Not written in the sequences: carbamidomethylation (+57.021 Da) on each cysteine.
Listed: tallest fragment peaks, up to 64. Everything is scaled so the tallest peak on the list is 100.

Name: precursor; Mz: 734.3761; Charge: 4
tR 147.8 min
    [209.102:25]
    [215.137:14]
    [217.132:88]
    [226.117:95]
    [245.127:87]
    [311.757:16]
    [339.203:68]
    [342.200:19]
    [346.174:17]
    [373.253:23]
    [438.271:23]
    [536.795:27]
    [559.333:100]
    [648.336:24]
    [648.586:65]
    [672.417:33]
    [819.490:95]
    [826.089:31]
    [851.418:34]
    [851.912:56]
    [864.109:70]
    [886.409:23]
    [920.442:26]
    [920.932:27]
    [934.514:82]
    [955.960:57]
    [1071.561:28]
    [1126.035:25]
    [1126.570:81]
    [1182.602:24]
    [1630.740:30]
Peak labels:
mz,ion
373.253,y3
559.333,y4
672.417,y5
819.490,y6
934.514,y7
1071.561,y8
851.418,y14^2
1182.602,y20^2
245.127,b2
346.174,b3
217.132,a2
209.102,AH internal
226.117,PQ internal
339.203,PQL internal
342.200,LVE internal
438.271,PQLV internal
851.912,y14^2+i
Hits: {"FPTPQLVEIAHALEDSDHDFIWVVR": 0.90}
Modifications: none; Share of listed intensity explained: 63%; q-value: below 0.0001; Observed mass: 2933.475 Da; Order not shown by the fragments: F1-P2, P4-Q5, L6-H11, A12-D17, V23-R25

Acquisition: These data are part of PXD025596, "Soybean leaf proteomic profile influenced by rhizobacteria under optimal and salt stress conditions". Sampled organism(s): Glycine max. Sample conditions: material: leaf; setting: growth chamber, vermiculite; time: 28 days after planting. Digestion: trypsin. Tandem mass spectra were obtained on Q Exactive HF.